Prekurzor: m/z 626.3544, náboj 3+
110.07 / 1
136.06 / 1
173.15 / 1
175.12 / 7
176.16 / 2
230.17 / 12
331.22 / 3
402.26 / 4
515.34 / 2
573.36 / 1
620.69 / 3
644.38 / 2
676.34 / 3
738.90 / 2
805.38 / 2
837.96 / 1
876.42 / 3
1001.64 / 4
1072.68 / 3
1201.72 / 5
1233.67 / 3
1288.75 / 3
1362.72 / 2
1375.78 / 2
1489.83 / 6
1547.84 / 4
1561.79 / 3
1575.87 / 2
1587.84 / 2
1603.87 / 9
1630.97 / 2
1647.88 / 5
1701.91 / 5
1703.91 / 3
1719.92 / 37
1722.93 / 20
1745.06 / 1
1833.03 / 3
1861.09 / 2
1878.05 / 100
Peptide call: [TMT6plex]-TAIEK[TMT6plex]AESSNNVR - 99%
Mods: a TMT 6/10/11-plex tag on the N-terminus and a TMT 6/10/11-plex tag on K5 | Molecular formula: C73[13C]8H139N21[15N]2O27 | Explained intensity: 28% | Bond coverage: 12 of 12 | Species: Homo sapiens | Measured neutral mass: 1876.041 Da | Order taken from the database: none
Peaks accounted for:
110.07 / 1 (?)
136.06 / 1 (?)
173.15 / 1 (?)
175.12 / 7 (y1)
176.16 / 2 (?)
230.17 / 12 (whole tag)
331.22 / 3 (b1)
402.26 / 4 (b2)
515.34 / 2 (b3)
573.36 / 1 (?)
620.69 / 3 (?)
644.38 / 2 (b4)
676.34 / 3 (y6)
738.90 / 2 (?)
805.38 / 2 (y7)
837.96 / 1 (?)
876.42 / 3 (y8)
1001.64 / 4 (b5)
1072.68 / 3 (b6)
1201.72 / 5 (b7)
1233.67 / 3 (y9)
1288.75 / 3 (b8)
1362.72 / 2 (y10)
1375.78 / 2 (b9)
1489.83 / 6 (b10)
1547.84 / 4 (?)
1561.79 / 3 (?)
1575.87 / 2 (a11)
1587.84 / 2 (?)
1603.87 / 9 (b11)
1630.97 / 2 (?)
1647.88 / 5 (?)
1701.91 / 5 (?)
1703.91 / 3 (?)
1719.92 / 37 (?)
1722.93 / 20 (?)
1745.06 / 1 (?)
1833.03 / 3 (?)
1861.09 / 2 (?)
1878.05 / 100 (?)

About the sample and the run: Organism(s): Homo sapiens. Sample details: material: esophageal biopsy; multiplexed: Barrett's esophagus, paired adjacent normal and non-Barrett's control biopsies. The protein sample was treated with trypsin for digestion. Instrument used: Q Exactive HF-X. Fragment m/z values are singly charged equivalents where a charge could be assigned, and as recorded otherwise.